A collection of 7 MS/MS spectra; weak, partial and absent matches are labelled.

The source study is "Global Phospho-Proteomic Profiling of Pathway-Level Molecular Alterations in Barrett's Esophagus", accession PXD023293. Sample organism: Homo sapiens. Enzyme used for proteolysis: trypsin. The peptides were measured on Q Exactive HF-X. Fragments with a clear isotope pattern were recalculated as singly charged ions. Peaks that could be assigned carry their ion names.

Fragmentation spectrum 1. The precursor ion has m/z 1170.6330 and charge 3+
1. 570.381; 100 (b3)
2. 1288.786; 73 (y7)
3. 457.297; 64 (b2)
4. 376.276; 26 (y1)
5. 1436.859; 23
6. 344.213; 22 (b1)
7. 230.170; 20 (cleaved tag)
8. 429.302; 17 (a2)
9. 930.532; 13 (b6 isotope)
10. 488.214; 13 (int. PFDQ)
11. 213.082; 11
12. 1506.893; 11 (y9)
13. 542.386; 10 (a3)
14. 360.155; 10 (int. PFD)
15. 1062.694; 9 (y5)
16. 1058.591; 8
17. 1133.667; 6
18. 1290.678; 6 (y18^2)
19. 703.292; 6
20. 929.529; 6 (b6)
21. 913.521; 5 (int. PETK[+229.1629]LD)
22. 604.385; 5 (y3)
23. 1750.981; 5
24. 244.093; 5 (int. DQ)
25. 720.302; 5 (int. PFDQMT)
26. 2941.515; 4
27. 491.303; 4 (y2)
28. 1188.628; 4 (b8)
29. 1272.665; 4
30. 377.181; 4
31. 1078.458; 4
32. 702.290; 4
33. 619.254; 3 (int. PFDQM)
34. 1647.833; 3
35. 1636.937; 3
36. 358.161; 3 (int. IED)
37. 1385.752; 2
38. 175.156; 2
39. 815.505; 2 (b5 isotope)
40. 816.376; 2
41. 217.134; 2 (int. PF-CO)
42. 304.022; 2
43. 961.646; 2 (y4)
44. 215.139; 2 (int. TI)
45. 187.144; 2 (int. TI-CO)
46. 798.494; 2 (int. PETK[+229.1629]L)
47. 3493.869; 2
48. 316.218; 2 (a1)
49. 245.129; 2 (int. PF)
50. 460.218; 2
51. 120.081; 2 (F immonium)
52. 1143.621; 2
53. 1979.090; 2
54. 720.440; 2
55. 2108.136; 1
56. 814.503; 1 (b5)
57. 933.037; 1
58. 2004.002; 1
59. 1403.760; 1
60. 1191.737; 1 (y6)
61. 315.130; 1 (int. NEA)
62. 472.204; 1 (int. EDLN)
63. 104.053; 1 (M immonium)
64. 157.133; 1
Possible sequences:
1. [+229.1629]-NLIPFDQMTIEDLNEAFPETK[+229.1629]LDK[+229.1629] isolated at M+1 90%
2. [+229.1629]-NLIPFDQMTIEDLN[+0.9840]EAFPETK[+229.1629]LDK[+229.1629] 10%
Calculated monoisotopic mass: 3507.8780 Da
Share of listed intensity explained: 81%
Protein's organism: Homo sapiens
Precursor neutral mass: 3508.877 Da (M+1 peak)
Order not fixed by the main ion series: P4-F5, Q7-M8, T9-E15, A16-F17

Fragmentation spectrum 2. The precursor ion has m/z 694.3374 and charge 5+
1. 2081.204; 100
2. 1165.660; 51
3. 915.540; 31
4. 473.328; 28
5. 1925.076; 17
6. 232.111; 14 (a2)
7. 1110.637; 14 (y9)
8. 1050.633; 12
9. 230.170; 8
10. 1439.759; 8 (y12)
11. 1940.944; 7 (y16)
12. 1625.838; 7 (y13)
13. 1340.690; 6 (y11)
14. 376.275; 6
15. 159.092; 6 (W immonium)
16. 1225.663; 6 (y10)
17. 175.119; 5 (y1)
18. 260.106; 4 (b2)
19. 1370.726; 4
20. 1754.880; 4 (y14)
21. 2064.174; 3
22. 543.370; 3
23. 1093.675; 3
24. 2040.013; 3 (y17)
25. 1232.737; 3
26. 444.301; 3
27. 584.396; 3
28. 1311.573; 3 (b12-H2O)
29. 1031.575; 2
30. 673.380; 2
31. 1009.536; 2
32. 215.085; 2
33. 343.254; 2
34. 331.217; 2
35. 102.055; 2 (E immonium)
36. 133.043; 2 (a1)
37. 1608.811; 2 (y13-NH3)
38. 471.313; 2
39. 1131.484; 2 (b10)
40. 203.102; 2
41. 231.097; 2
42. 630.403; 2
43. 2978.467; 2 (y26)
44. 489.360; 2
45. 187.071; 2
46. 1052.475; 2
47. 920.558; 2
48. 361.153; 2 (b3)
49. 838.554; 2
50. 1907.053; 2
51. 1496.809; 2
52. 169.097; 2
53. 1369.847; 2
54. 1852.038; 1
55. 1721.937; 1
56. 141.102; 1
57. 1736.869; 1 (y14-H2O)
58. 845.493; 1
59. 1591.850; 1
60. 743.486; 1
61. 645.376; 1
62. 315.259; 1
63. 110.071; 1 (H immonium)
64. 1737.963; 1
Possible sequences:
1. C[+57.0215]VTEGQGDRQPTVVGEEWVDDHSRETVILR 90%
Calculated monoisotopic mass: 3466.6535 Da
Share of listed intensity explained: 24%
Protein's organism: Homo sapiens
Precursor neutral mass: 3466.651 Da
Order not fixed by the main ion series: C1-V2, G5-Q10, P11-V13, G15-E16, H22-L29

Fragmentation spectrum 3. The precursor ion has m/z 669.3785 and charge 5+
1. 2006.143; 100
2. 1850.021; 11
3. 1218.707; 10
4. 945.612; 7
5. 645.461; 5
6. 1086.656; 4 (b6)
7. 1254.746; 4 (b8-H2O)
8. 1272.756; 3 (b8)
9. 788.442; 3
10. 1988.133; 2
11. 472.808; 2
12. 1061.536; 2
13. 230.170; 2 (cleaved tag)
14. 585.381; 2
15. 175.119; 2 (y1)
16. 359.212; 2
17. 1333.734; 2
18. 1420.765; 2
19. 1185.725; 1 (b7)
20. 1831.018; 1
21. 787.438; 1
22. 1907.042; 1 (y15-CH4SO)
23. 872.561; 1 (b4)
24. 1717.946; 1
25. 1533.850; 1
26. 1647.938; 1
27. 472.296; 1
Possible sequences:
1. [+229.1629]-IK[+229.1629]GDVDVSVPEVEGK[+229.1629]LEVPDM[+15.9949]NIR isolated at M+1 30%
2. [+229.1629]-IK[+229.1629]GDVDVSVP[+15.9949]EVEGK[+229.1629]LEVPDMNIR isolated at M+1 15%
3. [+229.1629]-IK[+229.1629]GDVDVSVPEVEGK[+229.1629]LEVP[+15.9949]DMNIR isolated at M+1 15%
Precursor neutral mass: 3341.856 Da (M+1 peak)

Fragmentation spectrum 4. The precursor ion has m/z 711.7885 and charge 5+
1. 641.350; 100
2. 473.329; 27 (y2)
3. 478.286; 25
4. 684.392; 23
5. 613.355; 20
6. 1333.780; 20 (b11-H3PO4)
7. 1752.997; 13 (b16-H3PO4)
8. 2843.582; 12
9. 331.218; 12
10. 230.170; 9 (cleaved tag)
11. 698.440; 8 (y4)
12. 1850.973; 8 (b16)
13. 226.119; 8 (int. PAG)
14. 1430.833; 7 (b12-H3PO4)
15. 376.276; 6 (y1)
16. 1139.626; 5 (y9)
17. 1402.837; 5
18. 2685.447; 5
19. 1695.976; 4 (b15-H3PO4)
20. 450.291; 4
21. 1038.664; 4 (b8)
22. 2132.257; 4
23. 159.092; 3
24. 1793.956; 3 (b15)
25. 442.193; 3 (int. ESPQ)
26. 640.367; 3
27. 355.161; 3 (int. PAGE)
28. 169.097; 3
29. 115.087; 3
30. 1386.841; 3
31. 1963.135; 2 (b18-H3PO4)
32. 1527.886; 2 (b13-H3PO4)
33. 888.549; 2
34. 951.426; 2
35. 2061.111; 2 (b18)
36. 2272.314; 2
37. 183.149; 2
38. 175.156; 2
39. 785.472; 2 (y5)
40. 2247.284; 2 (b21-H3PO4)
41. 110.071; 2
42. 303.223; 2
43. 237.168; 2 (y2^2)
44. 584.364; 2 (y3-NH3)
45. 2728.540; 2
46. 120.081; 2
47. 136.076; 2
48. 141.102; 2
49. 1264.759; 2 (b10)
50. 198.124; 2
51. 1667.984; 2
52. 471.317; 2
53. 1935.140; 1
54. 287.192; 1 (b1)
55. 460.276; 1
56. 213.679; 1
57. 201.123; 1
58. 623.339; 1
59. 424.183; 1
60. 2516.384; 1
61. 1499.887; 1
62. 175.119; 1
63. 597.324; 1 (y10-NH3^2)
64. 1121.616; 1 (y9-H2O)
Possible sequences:
1. [+229.1629]-GLLAQGLRPES[+79.9663]PPPAGPLLNGAPAGESPQPK[+229.1629] 98%
Calculated monoisotopic mass: 3553.9064 Da
Share of listed intensity explained: 36%
Protein's organism: Homo sapiens
Precursor neutral mass: 3553.906 Da
Order not fixed by the main ion series: L2-R8, P9-E10, S11-A15, P17-L18, L19-A22, P23-E26, P28-Q29

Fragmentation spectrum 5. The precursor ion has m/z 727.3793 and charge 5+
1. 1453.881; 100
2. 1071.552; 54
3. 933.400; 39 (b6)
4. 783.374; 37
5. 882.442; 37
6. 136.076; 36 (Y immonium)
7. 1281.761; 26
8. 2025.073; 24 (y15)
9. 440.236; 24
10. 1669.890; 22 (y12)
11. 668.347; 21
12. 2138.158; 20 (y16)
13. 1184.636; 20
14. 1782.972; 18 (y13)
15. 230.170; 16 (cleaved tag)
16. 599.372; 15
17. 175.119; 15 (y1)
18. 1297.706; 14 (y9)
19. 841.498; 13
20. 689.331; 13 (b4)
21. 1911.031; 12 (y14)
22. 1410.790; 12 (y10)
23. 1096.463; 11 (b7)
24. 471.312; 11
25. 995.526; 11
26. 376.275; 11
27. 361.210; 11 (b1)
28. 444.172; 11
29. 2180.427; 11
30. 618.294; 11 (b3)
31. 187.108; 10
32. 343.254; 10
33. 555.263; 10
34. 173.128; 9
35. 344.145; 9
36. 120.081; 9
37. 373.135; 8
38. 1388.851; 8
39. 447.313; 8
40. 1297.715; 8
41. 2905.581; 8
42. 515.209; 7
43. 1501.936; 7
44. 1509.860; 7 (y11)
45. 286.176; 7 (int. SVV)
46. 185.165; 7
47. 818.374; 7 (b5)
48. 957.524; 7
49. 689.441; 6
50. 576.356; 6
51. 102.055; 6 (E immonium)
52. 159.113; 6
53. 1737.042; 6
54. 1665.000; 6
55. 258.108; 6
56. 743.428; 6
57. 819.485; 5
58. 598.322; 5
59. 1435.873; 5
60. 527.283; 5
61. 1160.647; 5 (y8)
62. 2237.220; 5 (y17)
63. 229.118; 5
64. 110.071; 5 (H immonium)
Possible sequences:
1. [+229.1629]-MPC[+57.0215]AEDYLSVVLNQLC[+57.0215]VLHEK[+229.1629]TPVSDR isolated at M+1 99%
Calculated monoisotopic mass: 3630.8614 Da
Share of listed intensity explained: 35%
Protein's organism: Homo sapiens
Precursor neutral mass: 3631.860 Da (M+1 peak)
Order not fixed by the main ion series: P2-C3, L8-V10, E20-D26

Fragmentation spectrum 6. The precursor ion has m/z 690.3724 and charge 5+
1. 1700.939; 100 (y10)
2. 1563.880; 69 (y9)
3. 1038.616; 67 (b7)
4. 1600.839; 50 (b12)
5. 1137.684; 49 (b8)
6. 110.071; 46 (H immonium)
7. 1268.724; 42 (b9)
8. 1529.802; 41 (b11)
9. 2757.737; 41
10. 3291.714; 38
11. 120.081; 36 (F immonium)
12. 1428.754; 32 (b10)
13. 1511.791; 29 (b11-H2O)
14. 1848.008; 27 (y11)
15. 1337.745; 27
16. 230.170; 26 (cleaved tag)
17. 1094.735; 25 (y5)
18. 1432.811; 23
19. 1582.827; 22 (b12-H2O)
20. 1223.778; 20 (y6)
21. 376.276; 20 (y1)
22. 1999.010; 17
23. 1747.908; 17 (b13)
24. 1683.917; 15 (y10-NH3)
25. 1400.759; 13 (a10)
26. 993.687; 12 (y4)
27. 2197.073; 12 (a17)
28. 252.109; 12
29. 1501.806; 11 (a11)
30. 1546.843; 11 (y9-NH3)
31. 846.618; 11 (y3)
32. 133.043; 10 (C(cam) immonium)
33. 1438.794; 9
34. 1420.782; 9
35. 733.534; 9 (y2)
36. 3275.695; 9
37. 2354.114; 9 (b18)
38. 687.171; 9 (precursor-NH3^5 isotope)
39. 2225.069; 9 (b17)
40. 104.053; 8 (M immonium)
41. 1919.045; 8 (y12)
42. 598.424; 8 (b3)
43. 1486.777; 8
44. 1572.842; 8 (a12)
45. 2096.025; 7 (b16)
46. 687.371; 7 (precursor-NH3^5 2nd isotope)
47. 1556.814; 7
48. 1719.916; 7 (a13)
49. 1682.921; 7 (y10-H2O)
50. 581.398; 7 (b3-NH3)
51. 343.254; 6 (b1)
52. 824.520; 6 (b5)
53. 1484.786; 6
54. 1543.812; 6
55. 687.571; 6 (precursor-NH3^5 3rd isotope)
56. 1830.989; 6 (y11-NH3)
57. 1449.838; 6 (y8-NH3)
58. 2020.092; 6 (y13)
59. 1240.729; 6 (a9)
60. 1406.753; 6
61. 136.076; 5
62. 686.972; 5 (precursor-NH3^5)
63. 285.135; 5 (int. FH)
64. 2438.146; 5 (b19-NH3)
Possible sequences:
1. [+229.1629]-LVRPEVDVMC[+57.0215]TAFHD[-18.0106]NEETFLK[+229.1629]K[+229.1629] 80%
2. [+229.1629]-LVRPEVDVMC[+57.0215]TAFHDNE[-18.0106]ETFLK[+229.1629]K[+229.1629] 5%
Protein's organism: Homo sapiens
Precursor neutral mass: 3446.826 Da

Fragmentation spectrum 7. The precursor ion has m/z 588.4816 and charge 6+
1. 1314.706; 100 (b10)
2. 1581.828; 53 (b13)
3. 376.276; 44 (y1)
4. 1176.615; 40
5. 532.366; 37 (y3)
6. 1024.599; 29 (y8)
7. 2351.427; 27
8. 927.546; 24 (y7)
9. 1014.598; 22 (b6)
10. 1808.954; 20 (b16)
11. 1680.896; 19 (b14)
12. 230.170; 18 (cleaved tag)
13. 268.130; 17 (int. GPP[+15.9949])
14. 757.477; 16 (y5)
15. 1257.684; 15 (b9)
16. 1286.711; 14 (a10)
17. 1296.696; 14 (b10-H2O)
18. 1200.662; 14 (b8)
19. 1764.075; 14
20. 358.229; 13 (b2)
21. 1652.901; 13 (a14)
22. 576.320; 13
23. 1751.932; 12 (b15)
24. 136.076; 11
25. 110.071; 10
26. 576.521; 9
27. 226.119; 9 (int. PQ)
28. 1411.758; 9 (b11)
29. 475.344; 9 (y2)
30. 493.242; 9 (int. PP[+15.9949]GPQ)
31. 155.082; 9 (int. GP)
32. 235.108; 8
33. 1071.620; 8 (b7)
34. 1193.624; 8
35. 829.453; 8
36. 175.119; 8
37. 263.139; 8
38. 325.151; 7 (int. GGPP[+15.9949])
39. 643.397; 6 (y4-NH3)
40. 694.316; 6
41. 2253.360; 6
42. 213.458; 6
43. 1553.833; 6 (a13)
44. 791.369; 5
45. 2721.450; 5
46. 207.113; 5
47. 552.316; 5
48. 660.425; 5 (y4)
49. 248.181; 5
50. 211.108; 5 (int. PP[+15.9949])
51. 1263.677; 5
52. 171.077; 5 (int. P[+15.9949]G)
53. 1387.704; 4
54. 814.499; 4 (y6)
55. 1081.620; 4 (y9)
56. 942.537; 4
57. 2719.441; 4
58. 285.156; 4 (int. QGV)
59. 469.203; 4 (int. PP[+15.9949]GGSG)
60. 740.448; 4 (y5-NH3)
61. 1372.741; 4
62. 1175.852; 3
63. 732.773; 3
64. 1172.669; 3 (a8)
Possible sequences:
1. [+229.1629]-GAP[+15.9949]GEK[+229.1629]GEGGPP[+15.9949]GVAGPP[+15.9949]GGSGPAGPP[+15.9949]GPQGVK[+229.1629] 65%
Precursor neutral mass: 3524.846 Da